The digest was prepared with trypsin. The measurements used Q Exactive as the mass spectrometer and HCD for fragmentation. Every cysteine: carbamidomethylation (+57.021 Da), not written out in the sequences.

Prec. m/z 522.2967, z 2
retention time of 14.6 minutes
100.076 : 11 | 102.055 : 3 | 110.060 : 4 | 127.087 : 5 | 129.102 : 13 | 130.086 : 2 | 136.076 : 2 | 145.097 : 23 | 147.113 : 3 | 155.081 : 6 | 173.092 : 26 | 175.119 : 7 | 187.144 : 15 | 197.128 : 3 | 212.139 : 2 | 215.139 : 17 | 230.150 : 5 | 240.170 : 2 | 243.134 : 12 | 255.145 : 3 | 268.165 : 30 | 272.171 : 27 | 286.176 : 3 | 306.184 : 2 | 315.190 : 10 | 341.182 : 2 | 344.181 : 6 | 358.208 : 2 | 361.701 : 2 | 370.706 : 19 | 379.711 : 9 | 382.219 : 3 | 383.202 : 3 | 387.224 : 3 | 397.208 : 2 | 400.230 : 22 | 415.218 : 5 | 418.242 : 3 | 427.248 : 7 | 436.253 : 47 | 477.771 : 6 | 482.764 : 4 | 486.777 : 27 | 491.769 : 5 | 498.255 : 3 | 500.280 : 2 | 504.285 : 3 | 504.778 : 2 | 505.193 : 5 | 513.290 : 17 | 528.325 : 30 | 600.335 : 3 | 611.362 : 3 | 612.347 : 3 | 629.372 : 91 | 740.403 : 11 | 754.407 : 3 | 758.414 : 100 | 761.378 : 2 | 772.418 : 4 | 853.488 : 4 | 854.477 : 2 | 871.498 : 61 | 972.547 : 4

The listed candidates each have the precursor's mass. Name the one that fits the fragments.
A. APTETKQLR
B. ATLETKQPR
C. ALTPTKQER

B: ATLETKQPR.

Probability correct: 0.99
Fragment annotation: immonium E at 102.055; a2 at 145.097; b2-H2O at 155.081; b2 at 173.092; y1 at 175.119; internal-TL-CO at 187.144; internal-TL-H2O at 197.128; internal-TK-H2O at 212.139; internal-TL at 215.139; internal-TK at 230.150; internal-LE at 243.134; y2-NH3 at 255.145; b3-H2O at 268.165; y2 at 272.171; b3 at 286.176; y5-H2O++ at 306.184; y5++ at 315.190; internal-TLE at 344.181; internal-TKQ at 358.208; y6-H2O++ at 370.706; y6++ at 379.711; y3-H2O at 382.219; y3-NH3 at 383.202; a4 at 387.224; b4-H2O at 397.208; y3 at 400.230; b4 at 415.218; y7-H2O++ at 427.248; y7++ at 436.253; y8-H2O++ at 477.771; y8++ at 486.777; b5-H2O at 498.255; prec-H2O++ at 513.290; y4 at 528.325; y5-H2O at 611.362; y5-NH3 at 612.347; y5 at 629.372; y6-H2O at 740.403; b7-H2O at 754.407; y6 at 758.414; b7 at 772.418; y7-H2O at 853.488; y7-NH3 at 854.477; y7 at 871.498; y8 at 972.547